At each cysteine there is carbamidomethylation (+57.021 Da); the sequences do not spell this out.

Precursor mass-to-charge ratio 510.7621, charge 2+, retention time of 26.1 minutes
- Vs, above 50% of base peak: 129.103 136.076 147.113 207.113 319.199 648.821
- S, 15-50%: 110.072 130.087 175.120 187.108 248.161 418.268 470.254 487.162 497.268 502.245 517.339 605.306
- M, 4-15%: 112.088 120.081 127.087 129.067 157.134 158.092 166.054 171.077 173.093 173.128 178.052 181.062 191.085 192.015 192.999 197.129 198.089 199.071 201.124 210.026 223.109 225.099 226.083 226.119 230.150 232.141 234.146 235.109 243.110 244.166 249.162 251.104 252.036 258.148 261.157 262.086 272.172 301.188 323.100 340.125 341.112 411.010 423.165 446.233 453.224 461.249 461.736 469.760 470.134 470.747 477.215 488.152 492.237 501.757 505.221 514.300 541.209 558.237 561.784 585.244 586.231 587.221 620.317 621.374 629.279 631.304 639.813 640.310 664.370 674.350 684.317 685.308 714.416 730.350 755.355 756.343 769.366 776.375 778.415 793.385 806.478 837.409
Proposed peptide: QNNM(+15.99)VVATK
Estimated confidence: secure
Calculated monoisotopic mass: 1019.5070 Da | Precursor mass error: +2.6 ppm | Cleavages seen: 7 of 8 | Order taken from the database: Q1-N2
Annotation: 129.103 is y1-H2O, 130.087 is y1-NH3, 147.113 is y1, 201.124 is y4-NH3^2, 225.099 is b2-H2O, 226.083 is b2-NH3, 230.150 is y2-H2O, 243.110 is b2, 248.161 is y2, 301.188 is y3-H2O, 319.199 is y3, 340.125 is b3-NH3, 418.268 is y4, 487.162 is b4-NH3, 501.757 is prec-H2O^2, 502.245 is prec-NH3^2, 517.339 is y5, 585.244 is b5-H2O, 586.231 is b5-NH3, 664.370 is y6, 684.317 is b6-H2O, 714.416 is y7-CH4SO, 755.355 is b7-H2O, 756.343 is b7-NH3, 778.415 is y7

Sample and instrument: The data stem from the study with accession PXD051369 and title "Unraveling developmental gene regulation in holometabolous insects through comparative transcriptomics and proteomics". This sample is of Bombyx mori origin. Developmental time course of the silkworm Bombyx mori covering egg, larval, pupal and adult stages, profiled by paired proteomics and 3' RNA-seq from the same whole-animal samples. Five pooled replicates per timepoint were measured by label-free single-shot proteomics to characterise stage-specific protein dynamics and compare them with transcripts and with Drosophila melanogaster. Recorded for this sample: material: whole animal; time: pupa, day 3 post-pupation; stage: pupa. Cleaved with trypsin. The spectra come from Orbitrap Exploris 480, and fragmentation was by HCD.